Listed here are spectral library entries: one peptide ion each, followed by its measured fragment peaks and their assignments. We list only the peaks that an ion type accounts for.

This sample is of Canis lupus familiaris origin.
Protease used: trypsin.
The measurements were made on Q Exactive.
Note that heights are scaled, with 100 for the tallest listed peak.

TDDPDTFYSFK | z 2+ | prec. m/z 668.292
mz 120.081 intens 28 imm. F
mz 129.103 intens 24 y1-18
mz 130.086 intens 17 y1-17
mz 136.076 intens 26 imm. Y
mz 147.113 intens 33 y1
mz 185.092 intens 26 internal DP-28
mz 189.087 intens 66 a2
mz 199.072 intens 9 b2-18
mz 203.066 intens 6 internal DD-28
mz 213.087 intens 36 internal DP
mz 217.082 intens 100 b2
mz 221.129 intens 5 internal TF-28
mz 231.061 intens 8 internal DD
mz 233.092 intens 5 internal YS-18
mz 249.124 intens 9 internal TF
mz 251.103 intens 4 internal YS
mz 276.171 intens 4 y2-18
mz 283.144 intens 3 internal FY-28
mz 294.181 intens 25 y2
mz 296.124 intens 16 internal PDT-18
mz 311.138 intens 5 internal FY
mz 314.098 intens 13 b3-18
mz 314.135 intens 26 internal PDT
mz 328.114 intens 8 internal DDP
mz 332.109 intens 34 b3
mz 346.139 intens 7 internal DTF-18
mz 364.152 intens 5 internal DTF
mz 380.160 intens 6 internal FYS-18
mz 381.213 intens 46 y3
mz 398.172 intens 3 internal FYS
mz 411.152 intens 9 b4-18
mz 412.188 intens 3 internal TFY
mz 429.162 intens 8 b4
mz 461.204 intens 11 internal PDTF
mz 493.735 intens 8 y8-18^2
mz 499.219 intens 3 internal TFYS
mz 502.740 intens 18 y8^2
mz 526.177 intens 3 b5-18
mz 526.266 intens 3 y4-18
mz 544.277 intens 37 y4
mz 624.263 intens 4 internal PDTFY
mz 659.282 intens 3 precursor-18^2
mz 691.346 intens 22 y5
mz 711.300 intens 7 internal PDTFYS
mz 792.395 intens 35 y6
mz 889.413 intens 6 y7-18
mz 890.401 intens 3 y7-17
mz 907.420 intens 31 y7
mz 986.454 intens 5 y8-18
mz 1004.473 intens 60 y8
mz 1119.501 intens 13 y9
mz 1234.520 intens 3 y10
Confidence: 99%